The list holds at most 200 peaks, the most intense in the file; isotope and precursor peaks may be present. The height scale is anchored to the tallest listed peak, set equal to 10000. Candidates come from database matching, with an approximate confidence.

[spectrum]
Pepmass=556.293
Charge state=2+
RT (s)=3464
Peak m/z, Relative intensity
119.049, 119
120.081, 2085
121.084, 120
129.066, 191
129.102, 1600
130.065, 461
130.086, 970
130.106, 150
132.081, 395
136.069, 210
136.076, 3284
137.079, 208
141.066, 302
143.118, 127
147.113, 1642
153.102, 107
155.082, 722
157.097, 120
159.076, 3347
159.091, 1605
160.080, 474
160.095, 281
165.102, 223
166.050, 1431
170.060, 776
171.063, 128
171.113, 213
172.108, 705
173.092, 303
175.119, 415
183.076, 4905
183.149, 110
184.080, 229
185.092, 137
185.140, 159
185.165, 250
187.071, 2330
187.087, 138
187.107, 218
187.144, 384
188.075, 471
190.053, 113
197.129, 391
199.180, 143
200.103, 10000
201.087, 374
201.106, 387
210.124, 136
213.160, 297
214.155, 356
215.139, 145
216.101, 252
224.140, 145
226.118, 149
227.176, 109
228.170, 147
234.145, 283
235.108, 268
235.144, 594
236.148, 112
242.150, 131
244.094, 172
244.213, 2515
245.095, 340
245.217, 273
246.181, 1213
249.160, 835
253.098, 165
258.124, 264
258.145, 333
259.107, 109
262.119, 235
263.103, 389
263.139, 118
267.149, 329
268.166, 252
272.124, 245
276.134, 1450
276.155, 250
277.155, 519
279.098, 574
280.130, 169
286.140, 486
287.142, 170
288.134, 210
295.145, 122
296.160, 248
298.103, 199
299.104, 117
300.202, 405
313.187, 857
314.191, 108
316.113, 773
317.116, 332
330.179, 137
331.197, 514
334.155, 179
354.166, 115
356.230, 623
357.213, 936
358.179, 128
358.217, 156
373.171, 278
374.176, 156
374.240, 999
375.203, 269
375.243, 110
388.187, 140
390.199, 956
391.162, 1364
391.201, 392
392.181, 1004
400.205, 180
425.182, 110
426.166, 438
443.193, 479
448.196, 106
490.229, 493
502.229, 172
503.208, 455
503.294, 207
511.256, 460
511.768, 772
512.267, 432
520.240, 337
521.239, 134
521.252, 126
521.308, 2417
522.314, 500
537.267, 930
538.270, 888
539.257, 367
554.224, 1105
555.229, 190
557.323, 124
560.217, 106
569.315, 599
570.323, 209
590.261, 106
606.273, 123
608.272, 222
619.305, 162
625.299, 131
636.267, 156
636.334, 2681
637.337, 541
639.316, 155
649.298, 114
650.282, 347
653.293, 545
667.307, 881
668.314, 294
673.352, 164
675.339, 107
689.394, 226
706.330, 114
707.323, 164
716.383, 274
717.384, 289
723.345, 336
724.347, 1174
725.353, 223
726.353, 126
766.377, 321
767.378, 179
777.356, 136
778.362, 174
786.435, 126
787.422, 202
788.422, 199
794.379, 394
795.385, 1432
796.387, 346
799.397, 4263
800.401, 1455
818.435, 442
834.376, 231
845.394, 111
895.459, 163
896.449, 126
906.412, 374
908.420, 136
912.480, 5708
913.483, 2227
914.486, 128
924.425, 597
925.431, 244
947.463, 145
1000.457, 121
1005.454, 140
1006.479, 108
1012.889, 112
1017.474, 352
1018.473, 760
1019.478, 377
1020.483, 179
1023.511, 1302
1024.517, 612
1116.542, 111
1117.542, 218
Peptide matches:
1) AQLYDFQVK, 0.99
Modified residues: none
Chemical formula: C52H78N12O15
Monoisotopic mass: 1110.5710 Da
Protein: Threonine dehydratase, putative (EHI_049910, C4LUI9)
Position in protein: 382-390
Measured neutral mass: 1110.571 Da
Order not fixed by the main ion series: A1-Q2
Ion assignments:
m/z 147.113: y1
m/z 246.181: y2
m/z 374.240: y3
m/z 521.308: y4
m/z 636.334: y5
m/z 799.397: y6
m/z 400.205: y6(2+)
m/z 912.480: y7
m/z 200.103: b2
m/z 313.187: b3
m/z 129.102: y1-H2O
m/z 130.086: y1-NH3
m/z 228.170: y2-H2O
m/z 356.230: y3-H2O
m/z 357.213: y3-NH3
m/z 619.305: y5-NH3
m/z 895.459: y7-NH3
m/z 1023.511: y8-NH3
m/z 511.768: y8-H2O(2+)
m/z 183.076: b2-NH3
m/z 296.160: b3-NH3
m/z 947.463: b8-H2O
m/z 172.108: a2
m/z 214.155: int. QL-CO
m/z 235.108: int. DF-CO
m/z 242.150: int. QL
m/z 249.160: int. LY-CO
m/z 263.103: int. DF
m/z 276.134: int. FQ
m/z 277.155: int. LY
m/z 279.098: int. YD
m/z 375.203: int. FQV
m/z 391.162: int. DFQ
m/z 392.181: int. LYD
m/z 426.166: int. YDF
m/z 490.229: int. DFQV
m/z 520.240: int. QLYD
m/z 554.224: int. YDFQ
m/z 120.081: imm F
m/z 136.076: imm Y
m/z 121.084: imm F M+1
m/z 130.106: y1-H2O M+1
m/z 137.079: imm Y M+1
m/z 184.080: b2-NH3 M+1
m/z 201.106: b2 M+1
m/z 314.191: b3 M+1
m/z 358.217: y3-NH3 M+1
m/z 375.243: y3 M+1
m/z 512.267: y8-H2O(2+) M+1
m/z 521.239: int. QLYD M+1
m/z 522.314: y4 M+1
m/z 555.229: int. YDFQ M+1
m/z 637.337: y5 M+1
m/z 800.401: y6 M+1
m/z 913.483: y7 M+1
m/z 914.486: y7 M+2
m/z 1024.517: y8-NH3 M+1
Probably co-isolated: FFESVGGITR, charge 2, m/z 556.79; its peaks: y1 175.119, b2 295.145, y5 503.294, b6 667.307, y7 689.394, y8 818.435

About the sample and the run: Biological source: Entamoeba histolytica HM-1:IMSS. Conditions of this sample: strain: HM-1:IMSS; material: trophozoites; genotype: empty vector (pEhEx-HA mock); treatment: DSP crosslinking; medium: BIS medium; extract: anti-HA co-immunoprecipitation eluate. Protein cleavage by trypsin. Spectra were acquired on Orbitrap Fusion Lumos.